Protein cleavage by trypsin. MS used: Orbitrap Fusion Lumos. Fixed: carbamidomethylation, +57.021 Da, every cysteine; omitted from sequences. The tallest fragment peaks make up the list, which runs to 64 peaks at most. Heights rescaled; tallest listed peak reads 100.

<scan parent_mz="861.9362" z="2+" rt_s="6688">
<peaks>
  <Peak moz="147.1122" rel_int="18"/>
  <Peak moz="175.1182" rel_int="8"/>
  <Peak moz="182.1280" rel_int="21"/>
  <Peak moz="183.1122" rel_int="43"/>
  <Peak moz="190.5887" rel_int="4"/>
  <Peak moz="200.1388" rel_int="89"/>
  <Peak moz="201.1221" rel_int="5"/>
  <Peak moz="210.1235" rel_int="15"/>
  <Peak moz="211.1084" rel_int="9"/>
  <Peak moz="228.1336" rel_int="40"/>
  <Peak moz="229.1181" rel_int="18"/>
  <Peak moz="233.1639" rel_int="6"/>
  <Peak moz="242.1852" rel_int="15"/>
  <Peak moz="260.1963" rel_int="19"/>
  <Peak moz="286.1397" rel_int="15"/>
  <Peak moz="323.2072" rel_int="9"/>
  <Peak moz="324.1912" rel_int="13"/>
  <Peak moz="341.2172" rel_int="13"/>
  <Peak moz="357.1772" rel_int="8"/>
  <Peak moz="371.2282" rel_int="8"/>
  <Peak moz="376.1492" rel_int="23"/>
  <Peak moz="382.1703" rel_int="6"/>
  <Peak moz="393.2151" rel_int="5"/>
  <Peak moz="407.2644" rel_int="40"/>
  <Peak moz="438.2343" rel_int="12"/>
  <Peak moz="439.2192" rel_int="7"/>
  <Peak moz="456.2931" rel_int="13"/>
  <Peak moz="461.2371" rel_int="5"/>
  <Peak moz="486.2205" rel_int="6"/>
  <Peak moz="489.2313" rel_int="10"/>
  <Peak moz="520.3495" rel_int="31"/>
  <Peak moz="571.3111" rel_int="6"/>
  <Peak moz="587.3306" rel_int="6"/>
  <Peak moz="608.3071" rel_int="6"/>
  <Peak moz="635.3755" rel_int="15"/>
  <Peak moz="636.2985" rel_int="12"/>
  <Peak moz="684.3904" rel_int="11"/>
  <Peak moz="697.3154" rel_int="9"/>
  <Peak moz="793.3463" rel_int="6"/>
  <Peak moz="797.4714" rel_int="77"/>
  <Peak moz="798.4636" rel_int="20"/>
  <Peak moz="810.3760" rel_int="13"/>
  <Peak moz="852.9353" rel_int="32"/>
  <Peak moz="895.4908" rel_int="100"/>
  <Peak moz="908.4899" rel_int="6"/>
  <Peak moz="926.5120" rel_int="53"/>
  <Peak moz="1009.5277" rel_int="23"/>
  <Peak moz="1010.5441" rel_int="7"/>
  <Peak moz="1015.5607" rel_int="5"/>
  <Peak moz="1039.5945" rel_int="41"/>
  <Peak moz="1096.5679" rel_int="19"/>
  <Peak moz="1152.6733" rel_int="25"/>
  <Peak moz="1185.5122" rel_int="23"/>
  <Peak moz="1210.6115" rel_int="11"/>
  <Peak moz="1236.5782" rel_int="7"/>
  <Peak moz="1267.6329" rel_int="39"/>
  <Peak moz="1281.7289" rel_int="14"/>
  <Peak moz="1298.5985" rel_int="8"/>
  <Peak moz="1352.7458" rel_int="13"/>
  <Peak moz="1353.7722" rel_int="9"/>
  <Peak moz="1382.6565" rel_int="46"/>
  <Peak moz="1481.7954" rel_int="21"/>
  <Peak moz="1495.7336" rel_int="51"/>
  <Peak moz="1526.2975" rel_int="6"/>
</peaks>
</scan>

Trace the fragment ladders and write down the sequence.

The uncharged mass of the precursor at m/z 861.9362 (2+) is 1721.858 Da.

Start at 19.018 (water plus a proton) and follow the y series from the C-terminus:
y1 147.1122: +128.0944 = K
y2 260.1963: +113.0841 = L/I
y3 407.2644: +147.0681 = F
y4 520.3495: +113.0851 = L/I
y5 635.3755: +115.0260 = D
y7 895.4908: +260.1153 = perhaps L/I + M(+15.99), or P + Y (order unknown)
y8 1009.5277: +114.0369 = N
y9 1096.5679: +87.0402 = S
y10 1210.6115: +114.0436 = N
y11 1267.6329: +57.0214 = G
y12 1382.6565: +115.0236 = D
y13 1495.7336: +113.0771 = L/I
Subtract the last y ion from the whole peptide (MH+): 227.13 = perhaps A + R, or L/I + N, or Q + V (order unknown)

b series, read from the N-terminus, beginning at a proton (1.007):
b2 228.1336: +227.1263 = perhaps A + R, or L/I + N, or Q + V (order unknown)
b3 341.2172: +113.0836 = L/I

Together the steps give <gap 227.1263>LDGNSN<gap 260.1153>DLFLK, with each open stretch written as its mass. Read L as L or I.

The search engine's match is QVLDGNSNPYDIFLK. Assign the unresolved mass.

227.1263 Da is QV, whose residues add up to 227.127.
260.1153 Da is PY, whose residues add up to 260.116.
Peptide mass: 1721.862 Da (calculated).

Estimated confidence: very high, 99%
Ion assignments: 147.1122 -> y1+, 200.1388 -> a2+, 201.1221 -> int LD-CO, 210.1235 -> b2-H2O+, 211.1084 -> b2-NH3+, 228.1336 -> b2+, 229.1181 -> int LD, 260.1963 -> y2+, 286.1397 -> int LDG, 323.2072 -> b3-H2O+, 324.1912 -> b3-NH3+, 341.2172 -> b3+, 376.1492 -> int PYD, 407.2644 -> y3+, 438.2343 -> b4-H2O+, 439.2192 -> b4-NH3+, 489.2313 -> int PYDI, 520.3495 -> y4+, 635.3755 -> y5+, 636.2985 -> int PYDIF, 697.3154 -> b7-NH3+, 810.3760 -> b8-H2O+, 852.9353 -> prec-H2O++, 895.4908 -> y7+, 1009.5277 -> y8+, 1096.5679 -> y9+, 1185.5122 -> b11-H2O+, 1210.6115 -> y10+, 1267.6329 -> y11+, 1298.5985 -> b12-H2O+, 1382.6565 -> y12+, 1495.7336 -> y13+
Looks chimeric with: LKEAELLEPLMPAIR (2+, m/z 861.99): 175.1182 -> y1+, 242.1852 -> b2+, 371.2282 -> b3+, 456.2931 -> y4+, 571.3111 -> b5+, 587.3306 -> y5+, 684.3904 -> b6+, 797.4714 -> b7+, 926.5120 -> b8+, 1039.5945 -> y9+, 1152.6733 -> y10+, 1281.7289 -> y11+, 1481.7954 -> y13+